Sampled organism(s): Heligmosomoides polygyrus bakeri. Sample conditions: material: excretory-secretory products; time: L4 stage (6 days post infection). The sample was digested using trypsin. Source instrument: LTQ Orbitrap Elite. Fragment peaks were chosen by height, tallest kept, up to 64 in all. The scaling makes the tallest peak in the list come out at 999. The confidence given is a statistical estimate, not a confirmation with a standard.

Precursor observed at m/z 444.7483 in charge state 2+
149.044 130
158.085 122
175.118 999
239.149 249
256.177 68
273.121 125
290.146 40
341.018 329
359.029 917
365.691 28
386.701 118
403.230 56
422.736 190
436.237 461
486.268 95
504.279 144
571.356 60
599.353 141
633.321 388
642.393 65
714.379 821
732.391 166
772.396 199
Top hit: VRETIDR 0.99
PTMs: none; Formula: C36H65N13O13; Share of listed intensity explained: 67%; Protein: Myoglobin-1 (myb-1, G3C8V8); Location: 110-116; Precursor neutral mass: 887.482 Da; Residues whose order the peaks leave open: V1-R2
Fragment matches:
m/z 175.12: y1
m/z 290.15: y2
m/z 403.23: y3
m/z 504.28: y4
m/z 633.32: y5
m/z 256.18: b2
m/z 486.27: b4
m/z 599.35: b5
m/z 714.38: b6
m/z 273.12: y2-17
m/z 772.40: y6-17
m/z 386.70: y6-17^2
m/z 239.15: b2-17
m/z 571.36: a5
m/z 436.24: parent-17^2